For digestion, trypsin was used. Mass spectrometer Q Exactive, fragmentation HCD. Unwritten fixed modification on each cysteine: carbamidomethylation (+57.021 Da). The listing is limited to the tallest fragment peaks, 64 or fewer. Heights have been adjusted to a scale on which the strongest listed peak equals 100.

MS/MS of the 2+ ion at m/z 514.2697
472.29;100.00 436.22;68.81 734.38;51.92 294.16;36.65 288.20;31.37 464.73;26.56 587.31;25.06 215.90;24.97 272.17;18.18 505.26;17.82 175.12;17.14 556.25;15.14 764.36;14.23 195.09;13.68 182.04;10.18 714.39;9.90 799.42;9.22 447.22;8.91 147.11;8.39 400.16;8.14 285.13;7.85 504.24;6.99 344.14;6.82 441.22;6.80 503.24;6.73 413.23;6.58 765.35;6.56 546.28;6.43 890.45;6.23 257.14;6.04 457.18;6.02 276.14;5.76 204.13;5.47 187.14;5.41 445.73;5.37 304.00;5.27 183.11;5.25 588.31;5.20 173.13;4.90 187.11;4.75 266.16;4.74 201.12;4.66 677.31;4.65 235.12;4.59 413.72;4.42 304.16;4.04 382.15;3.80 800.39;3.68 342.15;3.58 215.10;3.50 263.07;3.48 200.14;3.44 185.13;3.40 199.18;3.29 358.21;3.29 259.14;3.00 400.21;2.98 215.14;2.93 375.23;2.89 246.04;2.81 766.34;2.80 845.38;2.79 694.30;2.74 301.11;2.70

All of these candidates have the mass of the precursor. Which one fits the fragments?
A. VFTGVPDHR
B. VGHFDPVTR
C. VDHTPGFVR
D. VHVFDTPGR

VGHFDPVTR, candidate B.

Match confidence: very high
Peaks accounted for: 173.13 = int(VT-CO), 175.12 = y1, 183.11 = int(VT-H2O), 195.09 = int(GH), 201.12 = int(VT), 259.14 = y2-NH3, 266.16 = a3, 276.14 = b3-H2O, 294.16 = b3, 358.21 = y3-NH3, 375.23 = y3, 400.16 = int(HFD), 436.22 = y7 2+, 457.18 = int(GHFD), 464.73 = y8 2+, 472.29 = y4, 505.26 = parent-H2O 2+, 556.25 = b5, 587.31 = y5, 734.38 = y6